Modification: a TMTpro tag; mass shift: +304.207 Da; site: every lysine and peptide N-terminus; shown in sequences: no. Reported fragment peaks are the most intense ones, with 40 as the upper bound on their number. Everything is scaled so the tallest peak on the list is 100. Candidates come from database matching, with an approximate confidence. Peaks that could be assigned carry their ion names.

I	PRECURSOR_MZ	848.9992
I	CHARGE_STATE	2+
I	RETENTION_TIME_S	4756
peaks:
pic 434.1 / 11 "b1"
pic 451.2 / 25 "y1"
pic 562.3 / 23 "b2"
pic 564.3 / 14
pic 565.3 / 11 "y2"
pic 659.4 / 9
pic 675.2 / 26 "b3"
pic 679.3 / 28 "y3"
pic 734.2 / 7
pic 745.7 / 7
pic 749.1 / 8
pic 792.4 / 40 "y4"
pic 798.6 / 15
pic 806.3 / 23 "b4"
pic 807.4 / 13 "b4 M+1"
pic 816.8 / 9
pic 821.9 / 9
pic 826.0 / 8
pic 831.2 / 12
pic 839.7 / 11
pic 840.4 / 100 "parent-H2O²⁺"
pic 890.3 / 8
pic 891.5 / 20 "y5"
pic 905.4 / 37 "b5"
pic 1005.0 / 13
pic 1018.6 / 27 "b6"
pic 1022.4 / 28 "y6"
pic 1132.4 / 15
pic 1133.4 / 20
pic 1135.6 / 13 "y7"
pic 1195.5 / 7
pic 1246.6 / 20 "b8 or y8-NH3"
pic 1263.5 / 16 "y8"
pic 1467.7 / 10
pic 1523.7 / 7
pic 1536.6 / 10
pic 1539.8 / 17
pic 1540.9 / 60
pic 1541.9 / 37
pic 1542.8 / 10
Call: EQIMVLNNK (confidence 0.99)
Elemental formula: C62[13C]14H131N15[15N]4O21S; Mass error: -0.0 ppm; Bonds covered: 8 of 8; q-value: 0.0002; Taxon: Homo sapiens; Precursor neutral mass: 1695.984 Da; Residues whose order the peaks leave open: none

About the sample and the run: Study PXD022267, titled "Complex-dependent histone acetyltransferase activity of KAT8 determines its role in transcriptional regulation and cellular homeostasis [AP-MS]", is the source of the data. Sampled organism(s): Homo sapiens. Sample conditions: strain: THP-1; material: cells, anti-FLAG immunoprecipitate; treatment: anti-FLAG pull-down; mixed bait: parental, FLAG-KANSL2, FLAG-KANSL3, FLAG-KAT8. The peptides come from proteins digested with trypsin. The mass spectrometer used was Orbitrap Fusion Lumos, with CID as the fragmentation method. Fragments were measured at unit resolution, so match them within 0.5 m/z.